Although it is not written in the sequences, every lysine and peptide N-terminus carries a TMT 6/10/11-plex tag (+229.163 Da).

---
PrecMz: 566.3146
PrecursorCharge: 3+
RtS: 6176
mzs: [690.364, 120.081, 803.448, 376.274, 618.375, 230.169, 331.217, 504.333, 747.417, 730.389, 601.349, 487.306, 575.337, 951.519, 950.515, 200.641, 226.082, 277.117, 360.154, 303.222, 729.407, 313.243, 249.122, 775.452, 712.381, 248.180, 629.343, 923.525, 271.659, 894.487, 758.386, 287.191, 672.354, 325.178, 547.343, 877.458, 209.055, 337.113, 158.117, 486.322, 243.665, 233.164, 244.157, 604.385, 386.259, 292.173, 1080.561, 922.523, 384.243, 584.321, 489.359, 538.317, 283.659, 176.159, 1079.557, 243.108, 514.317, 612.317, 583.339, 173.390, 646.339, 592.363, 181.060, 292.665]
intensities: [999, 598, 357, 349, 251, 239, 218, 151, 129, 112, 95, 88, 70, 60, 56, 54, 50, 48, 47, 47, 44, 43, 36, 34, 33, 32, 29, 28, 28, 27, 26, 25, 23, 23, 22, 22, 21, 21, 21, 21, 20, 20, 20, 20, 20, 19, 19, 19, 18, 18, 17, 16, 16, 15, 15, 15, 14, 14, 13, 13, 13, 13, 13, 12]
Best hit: TPFDLFENQK, probability 0.99
Protein match: Heat shock protein 83 (Hsp83, P02828)
Location: 332-341
Taxon: Drosophila melanogaster
Measured neutral mass: 1695.922 Da
Order not shown by the fragments: P2-F3
Assigned peaks: 120.081 (imm F); 230.169 (cleaved tag); 243.108 (int. NQ); 244.157 (y2-NH3^2); 249.122 (int. FE-CO); 277.117 (int. FE); 303.222 (a1); 331.217 (b1); 360.154 (int. PFD); 376.274 (y1); 486.322 (y2-H2O); 487.306 (y2-NH3); 504.333 (y2); 547.343 (a3); 575.337 (b3); 601.349 (y3-NH3); 618.375 (y3); 672.354 (b4-H2O); 690.364 (b4); 729.407 (y4-H2O); 730.389 (y4-NH3); 747.417 (y4); 775.452 (a5); 803.448 (b5); 877.458 (y5-NH3); 894.487 (y5); 922.523 (a6); 950.515 (b6); 951.519 (b6 13C); 1079.557 (b7); 1080.561 (b7 13C)

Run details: The sample derives from Drosophila melanogaster. The sample: run type: fraction series; strain: w1118; material: thorax (skeletal muscle), male; mixed conditions: age 1 week and 8 weeks; fraction: 3. Peptides were produced with trypsin as the protease. Acquired on Orbitrap Fusion with HCD.